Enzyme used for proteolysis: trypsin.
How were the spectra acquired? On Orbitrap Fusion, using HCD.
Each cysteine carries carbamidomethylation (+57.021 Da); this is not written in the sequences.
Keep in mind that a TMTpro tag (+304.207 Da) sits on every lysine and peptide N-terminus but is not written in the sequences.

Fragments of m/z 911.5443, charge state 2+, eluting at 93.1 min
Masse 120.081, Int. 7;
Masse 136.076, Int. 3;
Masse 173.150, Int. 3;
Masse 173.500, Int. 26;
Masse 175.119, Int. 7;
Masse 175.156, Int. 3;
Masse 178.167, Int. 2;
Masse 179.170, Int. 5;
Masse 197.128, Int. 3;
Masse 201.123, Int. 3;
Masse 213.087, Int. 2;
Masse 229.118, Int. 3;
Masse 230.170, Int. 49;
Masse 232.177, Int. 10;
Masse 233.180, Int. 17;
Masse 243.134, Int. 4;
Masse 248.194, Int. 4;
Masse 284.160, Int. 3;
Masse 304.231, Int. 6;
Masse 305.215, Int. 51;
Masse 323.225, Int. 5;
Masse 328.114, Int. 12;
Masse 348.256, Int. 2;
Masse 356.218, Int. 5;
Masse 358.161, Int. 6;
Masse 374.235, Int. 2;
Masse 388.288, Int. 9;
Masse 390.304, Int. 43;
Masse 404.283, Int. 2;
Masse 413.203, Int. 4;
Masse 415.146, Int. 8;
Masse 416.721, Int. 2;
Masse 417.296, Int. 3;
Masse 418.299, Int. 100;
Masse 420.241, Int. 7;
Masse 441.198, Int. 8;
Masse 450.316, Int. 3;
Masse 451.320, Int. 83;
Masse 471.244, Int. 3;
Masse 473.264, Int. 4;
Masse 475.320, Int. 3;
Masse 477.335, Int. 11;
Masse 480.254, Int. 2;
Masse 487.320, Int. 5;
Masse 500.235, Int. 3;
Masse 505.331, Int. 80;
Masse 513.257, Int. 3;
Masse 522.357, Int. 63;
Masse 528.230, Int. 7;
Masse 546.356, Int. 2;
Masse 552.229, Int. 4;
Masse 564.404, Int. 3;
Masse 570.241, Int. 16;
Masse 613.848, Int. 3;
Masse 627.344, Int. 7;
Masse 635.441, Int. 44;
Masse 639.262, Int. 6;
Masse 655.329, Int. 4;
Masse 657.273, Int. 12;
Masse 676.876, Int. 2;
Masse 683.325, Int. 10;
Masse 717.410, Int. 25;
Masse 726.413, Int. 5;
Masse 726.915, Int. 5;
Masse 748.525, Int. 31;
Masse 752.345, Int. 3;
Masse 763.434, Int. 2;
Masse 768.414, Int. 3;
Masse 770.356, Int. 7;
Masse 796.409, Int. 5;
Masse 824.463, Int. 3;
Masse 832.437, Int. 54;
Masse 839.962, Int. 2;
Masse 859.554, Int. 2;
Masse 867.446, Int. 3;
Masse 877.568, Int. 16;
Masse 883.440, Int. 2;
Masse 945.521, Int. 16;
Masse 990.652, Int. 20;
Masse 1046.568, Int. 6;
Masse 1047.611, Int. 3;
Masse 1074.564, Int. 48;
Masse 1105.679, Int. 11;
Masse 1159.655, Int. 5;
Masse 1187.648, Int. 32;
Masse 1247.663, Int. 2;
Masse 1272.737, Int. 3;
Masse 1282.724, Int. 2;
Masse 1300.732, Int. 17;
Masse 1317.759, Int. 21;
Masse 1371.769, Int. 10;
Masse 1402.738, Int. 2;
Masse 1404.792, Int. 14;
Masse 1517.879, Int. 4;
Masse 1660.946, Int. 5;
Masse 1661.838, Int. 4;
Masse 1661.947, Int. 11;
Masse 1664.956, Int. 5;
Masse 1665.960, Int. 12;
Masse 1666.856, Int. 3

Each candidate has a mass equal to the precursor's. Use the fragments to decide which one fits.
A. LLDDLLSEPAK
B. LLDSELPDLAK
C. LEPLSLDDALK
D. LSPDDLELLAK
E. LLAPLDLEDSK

D; LSPDDLELLAK. The number of matched b and y ions is 6 for A, 8 for B, 7 for C, 18 for D and 4 for E.

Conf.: confident, 99%
Peak identities:
418.299,b1
451.320,y1
505.331,b2
522.357,y2
832.437,b5
305.215,tag ion
1074.564,b7
635.441,y3
390.304,a1
1187.648,b8
748.525,y4
717.410,b4
1317.759,y9
990.652,y6
1300.732,b9
945.521,b6
877.568,y5
570.241,internal PDDLE
1404.792,y10
328.114,internal PDD
477.335,a2
1105.679,y7
683.325,internal PDDLEL
1371.769,b10
441.198,internal PDDL
415.146,internal SPDD
358.161,internal DLE
1046.568,a7
356.218,internal LEL
487.320,b2-H2O
1159.655,a8
243.134,internal LE
229.118,internal DL
201.123,internal DL-CO
1272.737,a9
471.244,internal DLEL
1282.724,b9-H2O
213.087,internal PD
859.554,y5-H2O